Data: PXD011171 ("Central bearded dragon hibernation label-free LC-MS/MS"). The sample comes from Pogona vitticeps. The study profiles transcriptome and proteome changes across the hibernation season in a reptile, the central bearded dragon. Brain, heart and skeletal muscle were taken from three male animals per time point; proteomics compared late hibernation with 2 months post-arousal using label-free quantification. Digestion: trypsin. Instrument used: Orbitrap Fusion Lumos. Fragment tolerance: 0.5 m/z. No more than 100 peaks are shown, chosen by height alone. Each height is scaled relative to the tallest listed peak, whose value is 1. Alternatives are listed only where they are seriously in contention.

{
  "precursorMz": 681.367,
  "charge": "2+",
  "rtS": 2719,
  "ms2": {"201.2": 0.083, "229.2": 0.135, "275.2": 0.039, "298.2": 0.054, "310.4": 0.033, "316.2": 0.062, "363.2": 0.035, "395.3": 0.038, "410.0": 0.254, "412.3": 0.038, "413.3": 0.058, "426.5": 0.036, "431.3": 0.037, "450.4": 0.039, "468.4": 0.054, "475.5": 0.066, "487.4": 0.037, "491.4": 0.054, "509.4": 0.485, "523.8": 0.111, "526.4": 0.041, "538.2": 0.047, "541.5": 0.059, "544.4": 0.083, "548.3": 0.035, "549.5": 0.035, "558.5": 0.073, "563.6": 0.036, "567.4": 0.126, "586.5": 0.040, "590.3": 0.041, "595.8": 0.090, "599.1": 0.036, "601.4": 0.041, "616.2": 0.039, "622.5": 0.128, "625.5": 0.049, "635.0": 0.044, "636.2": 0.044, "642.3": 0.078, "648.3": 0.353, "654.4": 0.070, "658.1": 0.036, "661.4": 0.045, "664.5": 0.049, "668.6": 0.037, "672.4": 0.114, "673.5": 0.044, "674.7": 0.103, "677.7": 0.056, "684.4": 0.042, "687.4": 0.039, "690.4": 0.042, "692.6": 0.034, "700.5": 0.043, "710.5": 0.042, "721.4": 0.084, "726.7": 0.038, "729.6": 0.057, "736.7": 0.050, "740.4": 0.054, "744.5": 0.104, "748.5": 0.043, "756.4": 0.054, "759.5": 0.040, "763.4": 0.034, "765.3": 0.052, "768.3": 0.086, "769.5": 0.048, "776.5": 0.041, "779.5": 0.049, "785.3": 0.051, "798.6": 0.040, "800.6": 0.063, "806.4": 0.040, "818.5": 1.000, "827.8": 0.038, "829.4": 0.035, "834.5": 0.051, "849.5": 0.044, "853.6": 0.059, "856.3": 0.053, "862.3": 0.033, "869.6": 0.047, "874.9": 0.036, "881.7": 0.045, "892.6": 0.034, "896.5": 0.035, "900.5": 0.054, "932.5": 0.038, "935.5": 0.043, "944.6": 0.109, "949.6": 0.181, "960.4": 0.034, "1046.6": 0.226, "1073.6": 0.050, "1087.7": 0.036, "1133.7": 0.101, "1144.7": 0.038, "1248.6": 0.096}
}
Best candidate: IDSPMPVIPHQK, 0.99
Modified residues: none
Elemental formula: C61H100N16O17S
Intensity explained: 47%
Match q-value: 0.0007
Protein match: LIM domain-binding protein 3 isoform X1 (LDB3, A0A6J0ULN4)
Protein positions: 96-107
Organism: Pogona vitticeps
Order not fixed by the main ion series: Q11-K12
Marked peaks: 201.2 a2 | 229.2 b2 | 275.2 y2 | 298.2 b3-H2O | 316.2 b3 | 410.0 y7++ | 412.3 y3 | 413.3 b4 | 509.4 y4 | 523.8 y9++ | 544.4 b5 | 567.4 y10++ | 622.5 y5 | 672.4 parent-H2O++ | 721.4 y6 | 740.4 b7 | 818.5 y7 | 853.6 b8 | 949.6 y8 | 1046.6 y9 | 1087.7 b10 | 1133.7 y10 | 1248.6 y11